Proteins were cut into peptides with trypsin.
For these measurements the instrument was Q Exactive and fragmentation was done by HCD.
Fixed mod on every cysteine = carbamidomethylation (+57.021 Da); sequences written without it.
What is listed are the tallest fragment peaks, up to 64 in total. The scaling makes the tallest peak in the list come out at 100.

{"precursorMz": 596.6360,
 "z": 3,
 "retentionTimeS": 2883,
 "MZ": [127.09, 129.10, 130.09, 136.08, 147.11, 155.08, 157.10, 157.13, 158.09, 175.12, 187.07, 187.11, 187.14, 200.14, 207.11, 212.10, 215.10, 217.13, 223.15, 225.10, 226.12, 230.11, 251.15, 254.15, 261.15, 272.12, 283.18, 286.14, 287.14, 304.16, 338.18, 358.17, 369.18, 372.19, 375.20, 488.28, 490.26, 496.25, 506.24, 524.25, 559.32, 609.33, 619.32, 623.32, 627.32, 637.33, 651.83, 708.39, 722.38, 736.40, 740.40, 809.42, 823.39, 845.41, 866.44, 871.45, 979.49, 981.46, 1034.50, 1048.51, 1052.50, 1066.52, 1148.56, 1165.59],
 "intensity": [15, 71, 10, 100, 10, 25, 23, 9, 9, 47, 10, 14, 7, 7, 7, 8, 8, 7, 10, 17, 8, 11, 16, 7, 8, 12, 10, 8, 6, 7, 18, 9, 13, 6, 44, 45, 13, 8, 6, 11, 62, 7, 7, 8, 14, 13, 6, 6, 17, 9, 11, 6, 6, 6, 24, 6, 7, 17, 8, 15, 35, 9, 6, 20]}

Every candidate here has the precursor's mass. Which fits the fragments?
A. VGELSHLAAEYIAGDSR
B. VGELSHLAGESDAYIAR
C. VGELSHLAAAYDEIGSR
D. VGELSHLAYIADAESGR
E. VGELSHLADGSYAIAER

The answer is E. Matched b and y ions: 9 for A, 9 for B, 9 for C, 9 for D and 18 for E.

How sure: 99%
Peak annotations: 175.12 y1 +R, 304.16 y2 +E, 375.20 y3 +A, 488.28 y4 +I, 559.32 y5 +A, 722.38 y6 +Y, 809.42 y7 +S, 866.44 y8 +G, 981.46 y9 +D, 1052.50 y10 +A, 1165.59 y11 +L, 651.83 y12++ +H, 157.10 b2 +VG, 286.14 b3 +E, 623.32 b6 +LSH, 736.40 b7 +L, 979.49 b10 +ADG, 1066.52 b11 +S, 158.09 y1-NH3, 287.14 y2-NH3, 358.17 y3-NH3, 1148.56 y11-NH3, 1048.51 b11-H2O, 129.10 a2, 187.07 internal GE, 223.15 internal HL-CO, 225.10 internal SH, 251.15 internal HL, 338.18 internal LSH, 136.08 imm(Y)